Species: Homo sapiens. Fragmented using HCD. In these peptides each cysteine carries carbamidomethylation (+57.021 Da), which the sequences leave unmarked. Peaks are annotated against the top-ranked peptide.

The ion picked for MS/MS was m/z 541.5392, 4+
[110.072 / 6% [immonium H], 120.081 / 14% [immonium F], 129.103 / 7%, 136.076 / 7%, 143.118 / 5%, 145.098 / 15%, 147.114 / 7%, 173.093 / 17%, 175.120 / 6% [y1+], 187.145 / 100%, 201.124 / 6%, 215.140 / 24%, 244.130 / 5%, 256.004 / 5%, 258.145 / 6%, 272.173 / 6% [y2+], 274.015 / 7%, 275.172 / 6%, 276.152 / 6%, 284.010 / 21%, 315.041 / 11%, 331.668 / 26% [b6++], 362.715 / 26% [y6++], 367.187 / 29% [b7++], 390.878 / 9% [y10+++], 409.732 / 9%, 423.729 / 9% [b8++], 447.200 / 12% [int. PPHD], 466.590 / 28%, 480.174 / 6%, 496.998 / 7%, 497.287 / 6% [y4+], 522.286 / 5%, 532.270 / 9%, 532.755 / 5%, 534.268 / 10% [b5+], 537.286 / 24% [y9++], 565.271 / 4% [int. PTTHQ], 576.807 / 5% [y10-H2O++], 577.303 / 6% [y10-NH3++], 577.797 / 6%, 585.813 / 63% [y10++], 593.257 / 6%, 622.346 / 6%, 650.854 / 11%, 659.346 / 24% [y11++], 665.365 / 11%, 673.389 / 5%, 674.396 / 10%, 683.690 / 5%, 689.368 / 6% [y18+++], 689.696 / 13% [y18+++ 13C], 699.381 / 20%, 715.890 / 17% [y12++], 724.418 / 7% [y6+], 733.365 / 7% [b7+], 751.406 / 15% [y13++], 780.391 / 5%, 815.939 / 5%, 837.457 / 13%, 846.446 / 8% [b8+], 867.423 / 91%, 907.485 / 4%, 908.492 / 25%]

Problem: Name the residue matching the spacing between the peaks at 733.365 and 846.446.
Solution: A residue mass of 113.084, that of leucine or isoleucine (L/I), matches the observed gap of 113.081.

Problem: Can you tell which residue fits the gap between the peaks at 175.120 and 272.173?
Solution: The residue mass of proline (P) is 97.053, which matches the gap of 97.053.

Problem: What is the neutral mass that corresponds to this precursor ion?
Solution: That works out to 2162.128 Da: (m/z − 1.00728) × 4.

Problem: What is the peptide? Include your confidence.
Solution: PPTTHQALFPPHDARPQPR, probability 99%

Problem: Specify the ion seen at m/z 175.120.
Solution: The signal at m/z 175.120 is annotated y1+: the last residue (R), charge 1+.

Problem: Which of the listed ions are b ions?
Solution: b5, b6, b7 and b8.

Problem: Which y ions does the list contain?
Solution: y1, y2, y4, y6, y9, y10, y11, y12, y13 and y18.

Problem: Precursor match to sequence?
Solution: By calculation the m/z is 541.5356, which means an error of +6.6 ppm.